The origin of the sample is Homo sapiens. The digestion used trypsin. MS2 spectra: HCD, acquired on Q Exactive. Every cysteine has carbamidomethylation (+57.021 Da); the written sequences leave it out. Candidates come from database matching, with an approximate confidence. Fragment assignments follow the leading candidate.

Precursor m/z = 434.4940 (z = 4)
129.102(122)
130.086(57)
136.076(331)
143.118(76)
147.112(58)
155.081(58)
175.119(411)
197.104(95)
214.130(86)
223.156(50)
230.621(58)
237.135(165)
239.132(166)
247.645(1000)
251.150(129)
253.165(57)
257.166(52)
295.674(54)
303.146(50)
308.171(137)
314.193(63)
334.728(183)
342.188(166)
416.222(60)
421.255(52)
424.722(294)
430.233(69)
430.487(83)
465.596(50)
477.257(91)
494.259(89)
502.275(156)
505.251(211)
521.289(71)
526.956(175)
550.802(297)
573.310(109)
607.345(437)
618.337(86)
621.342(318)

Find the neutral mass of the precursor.
A neutral mass of 1733.947 Da follows from (m/z − 1.00728) × 4.

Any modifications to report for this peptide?
None.

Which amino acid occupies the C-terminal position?
Arginine, R.

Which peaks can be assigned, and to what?
ion	m/z
y1	175.119
y3++	247.645
y6++	424.722
b2	214.130
b3	342.188
b4	505.251
b5	618.337
b10++	621.342
y3-NH3	477.257
y3-NH3++	239.132
y7-NH3++	494.259
y8-NH3++	550.802
y9-NH3++	607.345
b2-NH3	197.104
a3	314.193
parent-NH3++++	430.233
Y immonium	136.076
parent-NH3++++ M+1	430.487

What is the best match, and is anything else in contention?
1. GRQYLLRPQEYRR (confidence 99%)

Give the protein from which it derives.
Gamma-crystallin C (CRYGC, P07315), residues 141 to 153.

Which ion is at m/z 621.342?
m/z 621.342 corresponds to b10++, i.e. the first 10 residues (GRQYLLRPQE), charge 2+.

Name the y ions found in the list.
y1, y3 and y6.

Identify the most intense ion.
At m/z 247.645: y3++, corresponding to the last 3 residues (YRR), charge 2+.